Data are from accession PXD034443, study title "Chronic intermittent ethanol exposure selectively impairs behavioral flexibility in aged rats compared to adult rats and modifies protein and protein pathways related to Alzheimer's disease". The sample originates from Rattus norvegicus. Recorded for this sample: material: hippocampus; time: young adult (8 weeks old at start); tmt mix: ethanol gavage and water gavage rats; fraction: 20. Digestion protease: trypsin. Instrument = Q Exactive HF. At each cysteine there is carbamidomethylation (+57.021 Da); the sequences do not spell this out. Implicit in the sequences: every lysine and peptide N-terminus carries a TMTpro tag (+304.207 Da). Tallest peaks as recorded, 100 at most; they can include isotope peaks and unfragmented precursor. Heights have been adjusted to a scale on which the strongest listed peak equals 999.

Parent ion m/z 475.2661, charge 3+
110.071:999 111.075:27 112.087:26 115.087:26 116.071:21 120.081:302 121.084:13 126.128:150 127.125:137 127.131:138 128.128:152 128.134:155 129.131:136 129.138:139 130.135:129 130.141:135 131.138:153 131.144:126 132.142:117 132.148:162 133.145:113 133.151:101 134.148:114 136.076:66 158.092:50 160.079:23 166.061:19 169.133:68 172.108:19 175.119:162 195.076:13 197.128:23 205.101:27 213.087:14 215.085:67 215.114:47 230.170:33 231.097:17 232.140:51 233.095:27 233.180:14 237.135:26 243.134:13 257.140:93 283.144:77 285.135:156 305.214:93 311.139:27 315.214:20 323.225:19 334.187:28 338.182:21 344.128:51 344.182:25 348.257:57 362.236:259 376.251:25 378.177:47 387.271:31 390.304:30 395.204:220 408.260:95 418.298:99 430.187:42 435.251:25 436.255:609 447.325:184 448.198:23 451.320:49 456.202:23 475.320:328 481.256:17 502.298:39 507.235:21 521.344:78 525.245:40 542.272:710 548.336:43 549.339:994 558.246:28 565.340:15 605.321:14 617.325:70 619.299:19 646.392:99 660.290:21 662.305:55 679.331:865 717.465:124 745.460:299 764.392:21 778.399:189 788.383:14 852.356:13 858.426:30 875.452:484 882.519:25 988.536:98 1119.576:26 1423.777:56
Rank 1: MLPVHFYGR (prob. 0.99)
Formula: C61[13C]7H103N15[15N]2O14S
Calculated mass: 1422.7767 Da
Precursor error: -0.1 ppm
Explained intensity: 83%
Cleavages seen: 8 of 8
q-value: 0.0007
Order not fixed by the main ion series: none
Marked peaks: imm(H) 110.071, b2 549.339, y5 679.331, y4 542.272, b1 436.255, y7 875.452, imm(F) 120.081, b4 745.460, y3 395.204, y6 778.399, y1 175.119, reporter ion 132.148, internal-HF 285.135, reporter ion 128.134, reporter ion 131.138, reporter ion 128.128, reporter ion 126.128, reporter ion 129.138, reporter ion 127.131, reporter ion 127.125, reporter ion 129.131, reporter ion 130.141, reporter ion 130.135, reporter ion 131.144, a4 717.465, reporter ion 132.142, reporter ion 134.148, reporter ion 133.145, reporter ion 133.151, b3 646.392, y8 988.536, a1 408.260, intact tag 305.214, internal-HF-CO 257.140, a2 521.344, internal-FY-CO 283.144, internal-PV-CO 169.133, imm(Y) 136.076, precursor 1423.777, y5-NH3 662.305, y2 232.140, y1-NH3 158.092, y3-NH3 378.177, y2-NH3 215.114, y4-NH3 525.245, y7-NH3 858.426, internal-PVH 334.187, internal-FY 311.139, imm(H) 13C 111.075, internal-VH 237.135, imm(R-NH3) 112.087, b5 882.519, internal-PV 197.128, internal-HFY 448.198, internal-PVHF 481.256, imm(F) 13C 121.084